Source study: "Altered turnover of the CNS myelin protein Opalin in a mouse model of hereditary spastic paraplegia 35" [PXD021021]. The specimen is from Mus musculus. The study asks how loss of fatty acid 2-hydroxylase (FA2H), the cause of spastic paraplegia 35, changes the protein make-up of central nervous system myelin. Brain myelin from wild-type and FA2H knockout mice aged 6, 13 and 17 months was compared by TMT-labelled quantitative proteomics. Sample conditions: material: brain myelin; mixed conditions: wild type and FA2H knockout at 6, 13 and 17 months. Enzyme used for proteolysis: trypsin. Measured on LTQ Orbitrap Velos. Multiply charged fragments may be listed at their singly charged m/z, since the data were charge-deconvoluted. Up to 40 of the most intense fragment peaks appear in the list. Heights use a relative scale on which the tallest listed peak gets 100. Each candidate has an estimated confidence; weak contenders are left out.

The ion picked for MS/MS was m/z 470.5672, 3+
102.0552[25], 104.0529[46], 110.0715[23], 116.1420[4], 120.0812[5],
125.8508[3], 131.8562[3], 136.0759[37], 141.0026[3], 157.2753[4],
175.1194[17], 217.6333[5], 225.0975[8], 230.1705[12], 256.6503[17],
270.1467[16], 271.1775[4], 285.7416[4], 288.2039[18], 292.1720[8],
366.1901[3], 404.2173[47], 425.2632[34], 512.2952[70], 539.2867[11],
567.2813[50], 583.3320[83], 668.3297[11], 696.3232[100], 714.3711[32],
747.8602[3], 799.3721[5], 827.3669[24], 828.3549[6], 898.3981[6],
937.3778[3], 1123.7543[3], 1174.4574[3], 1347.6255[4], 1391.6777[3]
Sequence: [+229.1629]-C[+71.0371]YEMASHLR - firm, 99%
Modified residues: a TMT 6/10/11-plex tag on the N-terminus and propionamide on C1
Residues the ladder does not order: none
Fragment assignments:
* 102.0552 = imm E
* 104.0529 = imm M
* 110.0715 = imm H
* 136.0759 = imm Y
* 175.1194 = y(1)
* 225.0975 = int SH
* 230.1705 = cleaved tag
* 256.6503 = y(4)^2+
* 271.1775 = y(2)-NH3
* 288.2039 = y(2)
* 292.1720 = y(5)^2+
* 404.2173 = b(1)
* 425.2632 = y(3)
* 512.2952 = y(4)
* 539.2867 = a(2)
* 567.2813 = b(2)
* 583.3320 = y(5)
* 668.3297 = a(3)
* 696.3232 = b(3)
* 714.3711 = y(6)
* 799.3721 = a(4)
* 827.3669 = b(4)
* 898.3981 = b(5)